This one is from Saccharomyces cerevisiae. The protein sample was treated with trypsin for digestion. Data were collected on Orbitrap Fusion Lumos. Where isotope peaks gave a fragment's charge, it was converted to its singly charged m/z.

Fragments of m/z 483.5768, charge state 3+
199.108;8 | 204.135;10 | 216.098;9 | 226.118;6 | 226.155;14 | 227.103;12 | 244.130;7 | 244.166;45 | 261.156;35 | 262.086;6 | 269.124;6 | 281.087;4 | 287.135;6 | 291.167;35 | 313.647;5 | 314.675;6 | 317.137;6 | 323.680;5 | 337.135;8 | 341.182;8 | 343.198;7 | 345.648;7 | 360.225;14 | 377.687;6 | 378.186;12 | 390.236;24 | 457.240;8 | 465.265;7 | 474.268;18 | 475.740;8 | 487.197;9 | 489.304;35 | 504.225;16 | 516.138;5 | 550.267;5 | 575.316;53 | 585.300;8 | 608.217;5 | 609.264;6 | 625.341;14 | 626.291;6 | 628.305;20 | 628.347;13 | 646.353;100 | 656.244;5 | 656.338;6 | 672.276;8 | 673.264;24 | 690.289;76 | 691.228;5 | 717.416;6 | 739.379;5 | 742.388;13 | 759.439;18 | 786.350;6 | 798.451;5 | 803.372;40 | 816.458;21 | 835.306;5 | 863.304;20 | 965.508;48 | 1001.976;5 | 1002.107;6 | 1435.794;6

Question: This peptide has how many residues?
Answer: Residues: 13.

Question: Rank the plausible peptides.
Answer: KNM[Oxidation]NEGLATNVNK
Chance of being right: 99%
Competing matches: none

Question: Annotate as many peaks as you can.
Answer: 646.353 y6 | 690.289 b6 | 575.316 y5 | 803.372 b7 | 261.156 y2 | 673.264 b6-NH3 | 816.458 y8 | 759.439 y7 | 474.268 y4 | 504.225 b4 | 360.225 y3 | 628.347 y6-H2O | 216.098 int(TN) | 487.197 b4-NH3 | 672.276 b6-H2O | 457.240 y4-NH3 | 337.135 b6-NH3++ | 345.648 b6++ | 244.130 y2-NH3 | 343.198 y3-NH3 | 626.291 b6-CH4SO | 287.135 int(ATN) | 314.675 y6-H2O++ | 226.118 b2-NH3 | 269.124 int(ATN-H2O) | 786.350 b7-NH3 | 317.137 b5++ | 262.086 int(NM[Oxidation]) | 323.680 y6++ | 739.379 b7-CH4SO | 798.451 y8-H2O

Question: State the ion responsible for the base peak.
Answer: The ion at m/z 646.353 is y6, corresponding to the last 6 residues (ATNVNK), charge 1+.

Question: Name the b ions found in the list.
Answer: b4, b5, b6 and b7.